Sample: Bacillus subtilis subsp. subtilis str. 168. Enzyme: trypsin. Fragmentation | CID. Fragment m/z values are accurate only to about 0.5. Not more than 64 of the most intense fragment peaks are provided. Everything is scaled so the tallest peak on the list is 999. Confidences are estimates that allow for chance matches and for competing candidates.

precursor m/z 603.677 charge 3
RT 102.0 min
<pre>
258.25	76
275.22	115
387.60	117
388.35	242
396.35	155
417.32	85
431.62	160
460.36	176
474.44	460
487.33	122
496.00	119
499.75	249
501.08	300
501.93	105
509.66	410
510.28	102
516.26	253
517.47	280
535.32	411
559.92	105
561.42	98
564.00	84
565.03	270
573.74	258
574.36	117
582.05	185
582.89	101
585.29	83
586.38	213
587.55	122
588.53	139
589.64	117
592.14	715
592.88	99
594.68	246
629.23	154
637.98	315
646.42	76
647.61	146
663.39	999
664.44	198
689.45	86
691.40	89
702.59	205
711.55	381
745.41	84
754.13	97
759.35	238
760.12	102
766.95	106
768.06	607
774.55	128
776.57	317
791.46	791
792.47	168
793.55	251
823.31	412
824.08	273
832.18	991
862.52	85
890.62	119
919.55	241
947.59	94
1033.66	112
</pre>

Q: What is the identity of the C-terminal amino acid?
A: Lysine (K).

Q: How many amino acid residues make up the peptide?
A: Peptide length = 15 residues.

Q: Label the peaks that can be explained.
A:
y2	275.22
y3	388.35
y4	535.32
y6	791.46
y6(2+)	396.35
y7	862.52
y8	919.55
y8(2+)	460.36
y9	1033.66
y9(2+)	517.47
y11(2+)	647.61
b3	417.32
b4	516.26
b6	776.57
b7	890.62
b8	947.59
b8(2+)	474.44
b9(2+)	509.66
b11(2+)	637.98
b12(2+)	711.55
b13(2+)	768.06
b14(2+)	832.18
y2-NH3	258.25
y10(2+) or b10(2+)	573.74
y5 or b5	663.39
y6 M+1	792.47

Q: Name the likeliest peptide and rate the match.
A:
* RFLVFLNGAQQFIQK (confident, 99%)

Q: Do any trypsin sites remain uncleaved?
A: 1, located after R1.

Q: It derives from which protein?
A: Sublancin immunity protein SunI (sunI, O31989), residues 85 to 99.

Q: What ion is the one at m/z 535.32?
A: The peak at m/z 535.32 is the ion y4, which here means the last 4 residues (FIQK), charge 1+.

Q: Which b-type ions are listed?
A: b3, b4, b6, b7, b8, b9, b11, b12, b13 and b14.